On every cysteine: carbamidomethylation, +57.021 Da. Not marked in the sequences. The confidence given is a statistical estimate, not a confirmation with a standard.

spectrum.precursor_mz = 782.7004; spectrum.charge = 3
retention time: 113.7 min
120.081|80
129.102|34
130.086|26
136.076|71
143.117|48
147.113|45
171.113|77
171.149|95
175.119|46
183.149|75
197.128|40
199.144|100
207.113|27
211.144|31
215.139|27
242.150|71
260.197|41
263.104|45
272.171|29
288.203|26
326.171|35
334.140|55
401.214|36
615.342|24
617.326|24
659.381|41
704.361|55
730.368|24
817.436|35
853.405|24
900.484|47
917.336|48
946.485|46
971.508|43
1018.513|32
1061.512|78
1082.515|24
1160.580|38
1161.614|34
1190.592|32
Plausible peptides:
  EMFHEDQHMPLTSGEFAVLK [60%]
Peak annotations:
120.081: imm. F
129.102: y1-H2O
130.086: y1-NH3
147.113: y1
260.197: y2
917.336: b7
Probable co-eluting peptide: GLAYVDELSAEEIR [z=2] - b2 171.113, y1 175.119, b3 242.150, y2 288.203, y5 617.326, y6 704.361, y7 817.436, y8 946.485, y9 1061.512, y10 1160.580

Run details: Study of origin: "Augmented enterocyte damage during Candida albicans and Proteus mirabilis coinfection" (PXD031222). Species in the dataset: Candida albicans and Proteus mirabilis HI4320. Sample details: strain: HI4320; medium: KBM cell culture medium; treatment: none (unconditioned medium); time: 5 h. The enzyme used for digestion was trypsin. The instrument was Q Exactive HF.